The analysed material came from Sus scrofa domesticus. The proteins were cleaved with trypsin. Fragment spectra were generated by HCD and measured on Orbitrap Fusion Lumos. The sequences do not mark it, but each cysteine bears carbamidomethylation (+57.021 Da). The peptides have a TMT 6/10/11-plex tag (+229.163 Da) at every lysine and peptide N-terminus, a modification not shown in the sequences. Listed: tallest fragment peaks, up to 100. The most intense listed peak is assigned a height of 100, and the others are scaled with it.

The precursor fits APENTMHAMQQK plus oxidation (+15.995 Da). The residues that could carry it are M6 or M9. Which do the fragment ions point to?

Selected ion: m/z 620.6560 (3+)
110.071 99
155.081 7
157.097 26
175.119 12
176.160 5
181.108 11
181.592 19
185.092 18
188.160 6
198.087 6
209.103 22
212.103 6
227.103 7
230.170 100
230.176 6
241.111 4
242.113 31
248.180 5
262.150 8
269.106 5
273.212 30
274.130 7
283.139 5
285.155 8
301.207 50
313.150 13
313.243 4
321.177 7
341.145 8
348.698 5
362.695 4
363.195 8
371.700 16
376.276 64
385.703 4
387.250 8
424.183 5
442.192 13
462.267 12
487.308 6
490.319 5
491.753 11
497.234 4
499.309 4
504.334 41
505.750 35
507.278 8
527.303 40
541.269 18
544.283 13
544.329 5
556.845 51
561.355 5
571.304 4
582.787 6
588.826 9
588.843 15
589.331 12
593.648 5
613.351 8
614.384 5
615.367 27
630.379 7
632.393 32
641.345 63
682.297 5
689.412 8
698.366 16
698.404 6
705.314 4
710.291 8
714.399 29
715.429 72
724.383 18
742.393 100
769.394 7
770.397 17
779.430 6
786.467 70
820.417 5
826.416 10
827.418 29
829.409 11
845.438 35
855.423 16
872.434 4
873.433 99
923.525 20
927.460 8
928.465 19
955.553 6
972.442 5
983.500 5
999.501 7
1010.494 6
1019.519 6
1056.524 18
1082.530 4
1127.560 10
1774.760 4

Checked against b7++ at 505.750, b8++ at 541.269 and b6 at 873.433: M9 fits, no fit for M6. The residue carrying it is M9: APENTMHAM(ox)QQK.

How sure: almost certain, 99%
Fragment assignments:
y1	376.276
y2	504.334
y3	632.393
y4	779.430
b1	301.207
b3	527.303
b4	641.345
b5	742.393
b6	873.433
b7	1010.494
b7++	505.750
b8++	541.269
y2-NH3	487.308
y3-H2O	614.384
y3-NH3	615.367
y4-CH4SO	715.429
y5-CH4SO	786.467
y6-CH4SO	923.525
b5-H2O	724.383
b6-H2O	855.423
b7-NH3++	497.234
a1	273.212
a3	499.309
a4	613.351
a5	714.399
a6	845.438
int. HA-CO	181.108
int. HA	209.103
int. PE	227.103
int. MH-CO	241.111
int. MH	269.106
int. PEN	341.145
int. PENT	442.192
int. PENTMH	710.291
imm. H	110.071
intact tag	230.170